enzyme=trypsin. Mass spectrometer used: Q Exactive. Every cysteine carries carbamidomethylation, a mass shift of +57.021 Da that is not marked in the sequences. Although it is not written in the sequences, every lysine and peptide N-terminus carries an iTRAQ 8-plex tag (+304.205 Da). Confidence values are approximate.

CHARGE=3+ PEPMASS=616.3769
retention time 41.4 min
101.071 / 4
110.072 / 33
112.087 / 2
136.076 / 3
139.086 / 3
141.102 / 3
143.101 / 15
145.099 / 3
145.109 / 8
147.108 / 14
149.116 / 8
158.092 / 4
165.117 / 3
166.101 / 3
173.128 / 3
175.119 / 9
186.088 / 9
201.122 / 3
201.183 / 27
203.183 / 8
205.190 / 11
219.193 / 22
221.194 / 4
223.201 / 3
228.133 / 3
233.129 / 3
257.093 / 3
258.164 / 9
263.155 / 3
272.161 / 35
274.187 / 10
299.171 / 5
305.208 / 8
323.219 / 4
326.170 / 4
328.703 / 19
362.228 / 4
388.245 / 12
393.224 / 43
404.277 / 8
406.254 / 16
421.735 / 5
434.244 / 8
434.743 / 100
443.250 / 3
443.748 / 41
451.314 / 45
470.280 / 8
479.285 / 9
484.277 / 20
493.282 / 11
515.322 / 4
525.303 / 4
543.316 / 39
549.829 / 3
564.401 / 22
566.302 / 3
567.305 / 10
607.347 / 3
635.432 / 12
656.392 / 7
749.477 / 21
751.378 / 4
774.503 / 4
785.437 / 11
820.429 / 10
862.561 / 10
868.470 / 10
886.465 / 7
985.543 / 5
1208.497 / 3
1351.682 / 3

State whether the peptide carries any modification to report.
No.

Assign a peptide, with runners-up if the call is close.
1. THIETVINALK (99%)

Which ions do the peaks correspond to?
110.07 = imm H, 158.09 = internal-NA-CO, 173.13 = internal-TV-CO, 186.09 = internal-NA, 201.12 = internal-TV, 228.13 = internal-IN, 263.16 = b2-H2O++, 272.16 = b2++, 274.19 = y2-NH3++, 299.17 = internal-INA, 305.21 = whole tag, 328.70 = b3++, 393.22 = b4++, 406.25 = b1+, 434.74 = b5-H2O++, 443.25 = internal-IETV, 443.75 = b5++, 451.31 = y1+, 484.28 = b6-H2O++, 493.28 = b6++, 515.32 = a2+, 525.30 = b2-H2O+, 543.32 = b2+, 549.83 = b7++, 564.40 = y2+, 635.43 = y3+, 656.39 = b3+, 749.48 = y4+, 785.44 = b4+, 862.56 = y5+, 868.47 = b5-H2O+, 985.54 = b6+

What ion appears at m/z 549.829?
m/z 549.829, ion b7++, the first 7 residues (THIETVI), charge 2+.

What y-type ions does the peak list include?
y1, y2, y3, y4 and y5.

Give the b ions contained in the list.
b1, b2, b3, b4, b5, b6 and b7.

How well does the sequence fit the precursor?
The calculated value is m/z 616.3785, and the resulting error is -2.6 ppm.